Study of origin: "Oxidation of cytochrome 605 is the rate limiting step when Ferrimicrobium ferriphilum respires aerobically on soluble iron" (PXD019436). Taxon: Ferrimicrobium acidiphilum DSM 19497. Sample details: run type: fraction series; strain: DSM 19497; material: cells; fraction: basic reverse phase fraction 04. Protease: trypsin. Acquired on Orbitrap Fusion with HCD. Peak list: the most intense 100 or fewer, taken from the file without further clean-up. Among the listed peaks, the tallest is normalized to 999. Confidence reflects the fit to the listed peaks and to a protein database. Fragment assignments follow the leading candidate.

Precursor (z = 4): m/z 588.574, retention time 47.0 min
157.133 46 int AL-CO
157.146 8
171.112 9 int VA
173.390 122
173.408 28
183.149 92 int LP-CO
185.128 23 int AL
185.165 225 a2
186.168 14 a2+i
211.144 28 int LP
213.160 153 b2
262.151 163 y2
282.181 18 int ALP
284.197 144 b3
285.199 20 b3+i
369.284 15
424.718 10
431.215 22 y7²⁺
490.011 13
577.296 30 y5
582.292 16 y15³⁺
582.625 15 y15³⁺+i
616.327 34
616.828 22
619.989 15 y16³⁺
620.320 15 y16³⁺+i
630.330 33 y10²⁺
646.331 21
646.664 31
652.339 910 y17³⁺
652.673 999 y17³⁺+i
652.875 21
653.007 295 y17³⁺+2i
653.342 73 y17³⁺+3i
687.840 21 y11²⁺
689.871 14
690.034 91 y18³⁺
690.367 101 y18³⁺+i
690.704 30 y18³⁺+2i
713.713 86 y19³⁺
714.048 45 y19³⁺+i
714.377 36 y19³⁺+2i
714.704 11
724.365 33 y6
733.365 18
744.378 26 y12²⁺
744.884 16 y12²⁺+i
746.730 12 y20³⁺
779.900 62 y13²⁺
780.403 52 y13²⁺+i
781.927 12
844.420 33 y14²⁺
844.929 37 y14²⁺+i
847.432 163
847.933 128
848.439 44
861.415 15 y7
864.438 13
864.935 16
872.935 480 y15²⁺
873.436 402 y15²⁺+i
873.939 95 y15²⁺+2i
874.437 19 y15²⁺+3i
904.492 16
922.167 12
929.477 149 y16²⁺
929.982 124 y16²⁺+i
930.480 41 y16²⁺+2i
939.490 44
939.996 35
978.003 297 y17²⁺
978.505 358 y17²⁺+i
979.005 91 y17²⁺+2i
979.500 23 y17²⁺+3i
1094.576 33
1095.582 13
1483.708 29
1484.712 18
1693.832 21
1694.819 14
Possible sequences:
1) LVALPIGEALDRLEHFSLDSR	0.99
Molecular formula: C105H171N29O32; Theoretical neutral mass: 2350.2645 Da; Share of listed intensity explained: 86%; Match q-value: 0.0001; Protein match: UvrABC system protein A (uvrA, A0A0D8FX64); Organism: Ferrimicrobium acidiphilum